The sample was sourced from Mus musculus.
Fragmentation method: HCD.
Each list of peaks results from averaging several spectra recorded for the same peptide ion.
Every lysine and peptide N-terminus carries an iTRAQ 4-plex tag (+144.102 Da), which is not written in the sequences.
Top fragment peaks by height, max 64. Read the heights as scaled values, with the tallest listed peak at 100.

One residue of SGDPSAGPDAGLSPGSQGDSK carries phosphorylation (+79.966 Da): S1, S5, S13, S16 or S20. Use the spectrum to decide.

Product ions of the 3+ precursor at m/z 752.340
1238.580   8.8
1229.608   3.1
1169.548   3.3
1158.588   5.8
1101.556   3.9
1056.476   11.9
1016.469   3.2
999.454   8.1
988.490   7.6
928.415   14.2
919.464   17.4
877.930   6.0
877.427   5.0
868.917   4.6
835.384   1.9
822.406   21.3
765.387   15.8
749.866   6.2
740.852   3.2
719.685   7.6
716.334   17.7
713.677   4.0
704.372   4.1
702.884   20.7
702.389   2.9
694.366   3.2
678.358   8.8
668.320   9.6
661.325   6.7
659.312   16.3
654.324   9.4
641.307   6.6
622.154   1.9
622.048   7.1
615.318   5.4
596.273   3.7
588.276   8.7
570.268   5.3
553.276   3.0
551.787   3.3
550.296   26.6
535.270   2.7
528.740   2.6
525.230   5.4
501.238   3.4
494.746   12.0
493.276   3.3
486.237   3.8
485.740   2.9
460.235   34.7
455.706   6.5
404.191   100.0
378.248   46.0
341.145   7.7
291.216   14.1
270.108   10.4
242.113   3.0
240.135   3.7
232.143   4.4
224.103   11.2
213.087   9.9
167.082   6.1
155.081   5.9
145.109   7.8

With the modification at S13, the peptide reads SGDPSAGPDAGLS[Phospho]PGSQGDSK. S13, not S16, is consistent with y8(2+) at 460.235, y7 at 822.406 and y8 at 919.464. A modification at S13 accounts for y2 at 378.248, y8(2+) at 460.235 and y4 at 550.296, whereas one at S20 does not. On the basis of b6 at 659.312, b7 at 716.334 and b9 at 928.415, the site that fits is S13, not S5.

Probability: 99%
Labelled peaks: 145.109 tag ion | 155.081 internal-GP | 213.087 internal-DP | 224.103 internal-PGS-H2O | 232.143 b1 | 242.113 internal-PGS | 270.108 internal-GDP | 291.216 y1 | 341.145 internal-AGPD | 378.248 y2 | 404.191 b3 | 460.235 y8(2+) | 493.276 y3 | 494.746 y9-H3PO4(2+) | 501.238 b4 | 525.230 internal-PSAGPD | 550.296 y4 | 570.268 b5-H2O | 588.276 b5 | 615.318 y12-H3PO4(2+) | 641.307 b6-H2O | 659.312 b6 | 661.325 y5-NH3 | 678.358 y5 | 716.334 b7 | 719.685 precursor-H3PO4(3+) | 749.866 y15-H3PO4(2+) | 765.387 y6 | 822.406 y7 | 877.427 y18-H3PO4(2+) | 877.930 y18-H3PO4(2+)+i | 919.464 y8 | 928.415 b9 | 988.490 y9-H3PO4 | 999.454 b10 | 1056.476 b11 | 1158.588 y11-H3PO4 | 1169.548 b12 | 1238.580 b13-H3PO4